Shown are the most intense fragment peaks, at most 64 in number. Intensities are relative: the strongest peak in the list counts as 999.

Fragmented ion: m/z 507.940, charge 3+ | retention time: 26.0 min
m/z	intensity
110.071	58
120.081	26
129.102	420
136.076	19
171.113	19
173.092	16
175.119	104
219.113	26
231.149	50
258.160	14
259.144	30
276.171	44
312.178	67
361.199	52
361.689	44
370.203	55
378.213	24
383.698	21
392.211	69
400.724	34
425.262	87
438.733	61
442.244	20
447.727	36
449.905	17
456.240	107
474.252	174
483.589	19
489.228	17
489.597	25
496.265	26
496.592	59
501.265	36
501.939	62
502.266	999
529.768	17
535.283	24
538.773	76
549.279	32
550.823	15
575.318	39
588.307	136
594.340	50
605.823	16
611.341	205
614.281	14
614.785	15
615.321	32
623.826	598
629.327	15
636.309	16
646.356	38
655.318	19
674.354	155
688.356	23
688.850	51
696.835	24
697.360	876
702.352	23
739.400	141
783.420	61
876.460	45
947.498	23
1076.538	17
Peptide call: KFAVEAHQWIHR, probability 0.99
Mods: none
Theoretical neutral mass: 1520.8001 Da
Matched peaks:
- 110.07: immonium H
- 120.08: immonium F
- 171.11: internal AV
- 175.12: y1
- 219.11: internal FA
- 258.16: b2-18
- 259.14: b2-17
- 276.17: b2
- 312.18: y2
- 361.69: y5-17^2+
- 370.20: y5^2+
- 383.70: b7-17^2+
- 392.21: b7^2+
- 425.26: y3
- 438.73: y6^2+
- 447.73: b8-17^2+
- 456.24: b8^2+
- 474.25: y7^2+
- 501.94: precursor-18^3+
- 502.27: precursor-17^3+
- 529.77: y8-18^2+
- 538.77: y8^2+
- 549.28: b9^2+
- 575.32: b5
- 588.31: y9^2+
- 605.82: b10^2+
- 611.34: y4
- 623.83: y10^2+
- 629.33: b6-17
- 646.36: b6
- 674.35: b11^2+
- 688.36: y11-18^2+
- 688.85: y11-17^2+
- 697.36: y11^2+
- 739.40: y5
- 783.42: b7
- 876.46: y6
- 947.50: y7
- 1076.54: y8

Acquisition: The sample: run type: standard. Fragmentation | HCD. No biological sample was used; the peptides were synthesised.